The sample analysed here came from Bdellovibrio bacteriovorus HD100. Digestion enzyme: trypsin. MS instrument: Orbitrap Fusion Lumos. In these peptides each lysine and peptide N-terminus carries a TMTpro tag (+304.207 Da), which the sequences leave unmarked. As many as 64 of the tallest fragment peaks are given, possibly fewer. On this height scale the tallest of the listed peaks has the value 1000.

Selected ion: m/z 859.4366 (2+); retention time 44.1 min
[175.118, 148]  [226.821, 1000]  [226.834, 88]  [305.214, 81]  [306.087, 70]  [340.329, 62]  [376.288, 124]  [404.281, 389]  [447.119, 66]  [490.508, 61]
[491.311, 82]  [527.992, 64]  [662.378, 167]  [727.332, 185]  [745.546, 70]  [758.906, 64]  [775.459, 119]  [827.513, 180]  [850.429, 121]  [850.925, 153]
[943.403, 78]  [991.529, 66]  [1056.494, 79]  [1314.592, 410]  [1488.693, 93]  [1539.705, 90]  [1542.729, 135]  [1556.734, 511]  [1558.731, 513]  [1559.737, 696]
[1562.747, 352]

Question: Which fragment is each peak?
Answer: y1 (175.118); y6 (727.332); y8 (943.403); y9 (1056.494); y12 (1314.592); b1 (404.281); b2 (491.311); b4 (662.378); b5 (775.459); b7 (991.529); a1 (376.288); p-H2O 2+ (850.429); p-NH3 2+ (850.925); intact tag (305.214)

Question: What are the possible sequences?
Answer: VSGNISESTNSYR (confidence 99%)

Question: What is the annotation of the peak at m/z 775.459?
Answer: The ion b5 accounts for m/z 775.459: the first 5 residues (VSGNI), charge 1+.

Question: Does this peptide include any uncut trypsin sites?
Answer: The peptide contains none.